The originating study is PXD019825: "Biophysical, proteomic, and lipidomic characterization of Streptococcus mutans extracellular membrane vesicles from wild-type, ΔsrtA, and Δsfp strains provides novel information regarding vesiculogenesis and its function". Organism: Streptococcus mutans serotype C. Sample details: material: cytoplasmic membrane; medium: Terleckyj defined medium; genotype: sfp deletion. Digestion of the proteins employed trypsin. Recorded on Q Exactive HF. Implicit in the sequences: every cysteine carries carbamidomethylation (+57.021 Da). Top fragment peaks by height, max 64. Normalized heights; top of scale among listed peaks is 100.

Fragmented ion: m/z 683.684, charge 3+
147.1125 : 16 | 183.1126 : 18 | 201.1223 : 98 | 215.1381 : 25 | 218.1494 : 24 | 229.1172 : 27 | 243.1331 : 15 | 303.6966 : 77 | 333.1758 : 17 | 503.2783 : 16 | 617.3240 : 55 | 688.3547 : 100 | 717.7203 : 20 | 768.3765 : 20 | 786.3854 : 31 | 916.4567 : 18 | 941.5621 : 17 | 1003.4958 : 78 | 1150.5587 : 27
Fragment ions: y1+ at 147.11 | y2+ at 218.15 | y3+ at 333.18 | y5+ at 503.28 | y6+ at 617.32 | y7+ at 688.35 | y9+ at 916.46 | y10+ at 1003.50 | y11+ at 1150.56 | b2+ at 229.12 | b7+ at 786.39 | b7-H2O+ at 768.38 | a2+ at 201.12 | LE-CO internal at 215.14 | LE internal at 243.13
Call: EVIDSLEIFSDLANVADAK - 0.99
Mods: none; Elemental formula: C90H145N21O33; Bonds covered: 11 of 18; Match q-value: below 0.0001; Taxon: Streptococcus mutans; Neutral mass: 2048.030 Da; Stretches of unproven order: E1-V2, I3-E7, D11-L12, V15-A16